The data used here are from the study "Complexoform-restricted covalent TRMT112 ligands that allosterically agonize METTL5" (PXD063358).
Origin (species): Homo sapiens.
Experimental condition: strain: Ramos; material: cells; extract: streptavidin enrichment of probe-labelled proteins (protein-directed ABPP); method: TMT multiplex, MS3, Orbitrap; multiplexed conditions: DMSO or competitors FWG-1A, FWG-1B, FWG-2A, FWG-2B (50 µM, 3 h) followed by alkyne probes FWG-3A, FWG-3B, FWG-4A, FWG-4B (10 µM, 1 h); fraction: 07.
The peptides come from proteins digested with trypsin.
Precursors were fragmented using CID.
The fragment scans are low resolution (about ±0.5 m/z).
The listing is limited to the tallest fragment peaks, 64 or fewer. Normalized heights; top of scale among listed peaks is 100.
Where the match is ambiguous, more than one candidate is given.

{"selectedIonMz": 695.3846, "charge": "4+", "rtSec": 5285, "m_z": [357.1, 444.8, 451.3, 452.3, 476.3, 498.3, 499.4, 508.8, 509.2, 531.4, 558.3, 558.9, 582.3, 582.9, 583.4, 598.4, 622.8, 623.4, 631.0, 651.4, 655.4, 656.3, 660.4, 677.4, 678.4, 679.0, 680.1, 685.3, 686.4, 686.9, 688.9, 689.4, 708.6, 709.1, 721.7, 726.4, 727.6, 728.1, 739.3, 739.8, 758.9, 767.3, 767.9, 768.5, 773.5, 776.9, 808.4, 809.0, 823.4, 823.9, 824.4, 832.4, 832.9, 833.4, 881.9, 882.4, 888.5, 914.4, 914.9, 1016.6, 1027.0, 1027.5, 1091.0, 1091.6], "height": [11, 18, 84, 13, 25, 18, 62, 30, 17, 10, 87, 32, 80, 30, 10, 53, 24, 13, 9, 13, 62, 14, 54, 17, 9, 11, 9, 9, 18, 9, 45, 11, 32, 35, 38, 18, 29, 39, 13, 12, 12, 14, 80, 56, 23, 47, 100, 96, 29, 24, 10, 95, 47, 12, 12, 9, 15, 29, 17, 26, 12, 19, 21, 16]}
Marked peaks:
451.3,y1+ +K[+304.2071]
598.4,y2+ +F
655.4,y3+ +G
726.4,y4+ +A
476.3,y6++ +PQ
688.9,y10++
739.3,y11++ +T
767.9,y12++ +G
832.4,y13++ +E
881.9,y14++ +V
531.4,b2+ +[+304.2071]-LL
660.4,b3+ +E
773.5,b4+ +L
888.5,b5+ +D
1016.6,b6+ +Q
808.4,b12++
914.4,b14++ +PD
1027.5,b16++ +PQ
1091.0,b18++ +AG
452.3,y1+ isotope
656.3,y3+ isotope
Interpretation: [+304.2071]-LLELDQVEGTGRPDPQAGFK[+304.2071] 0.99
Modified residues: a TMTpro tag on the N-terminus and a TMTpro tag on K20; Formula: C111[13C]14H202N28[15N]4O38; Monoisotopic mass: 2777.5209 Da; Matched intensity: 42%; Backbone bonds with an ion: 15 of 19; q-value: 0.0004; Species: Homo sapiens